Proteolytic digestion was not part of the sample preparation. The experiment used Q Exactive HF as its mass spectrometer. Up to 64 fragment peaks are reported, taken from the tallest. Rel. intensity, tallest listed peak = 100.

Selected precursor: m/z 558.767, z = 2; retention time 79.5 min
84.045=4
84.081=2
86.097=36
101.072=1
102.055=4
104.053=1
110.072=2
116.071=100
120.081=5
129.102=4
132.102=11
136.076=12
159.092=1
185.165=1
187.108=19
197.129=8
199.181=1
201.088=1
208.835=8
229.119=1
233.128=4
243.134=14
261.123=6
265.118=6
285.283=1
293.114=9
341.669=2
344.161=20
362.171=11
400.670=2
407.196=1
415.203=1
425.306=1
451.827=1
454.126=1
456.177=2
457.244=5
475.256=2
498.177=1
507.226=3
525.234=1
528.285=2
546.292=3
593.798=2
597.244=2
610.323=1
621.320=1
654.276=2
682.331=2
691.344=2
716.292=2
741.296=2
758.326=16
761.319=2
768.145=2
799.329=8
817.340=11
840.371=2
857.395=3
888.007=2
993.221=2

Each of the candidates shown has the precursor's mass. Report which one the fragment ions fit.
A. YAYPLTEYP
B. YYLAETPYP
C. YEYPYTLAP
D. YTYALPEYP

Option C: YEYPYTLAP.

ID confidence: 0.99
Interpreted peaks: 116.071: y1 | 187.108: y2 | 293.114: b2 | 456.177: b3 | 716.292: b5 | 817.340: b6 | 546.292: y5-H2O | 799.329: b6-H2O | 265.118: a2 | 233.128: int YP-CO | 261.123: int YP | 344.161: int PYT-H2O | 362.171: int PYT | 475.256: int PYTL | 525.234: int YPYT | 84.045: imm(E-H2O) | 86.097: imm(L/I) | 102.055: imm(E) | 136.076: imm(Y)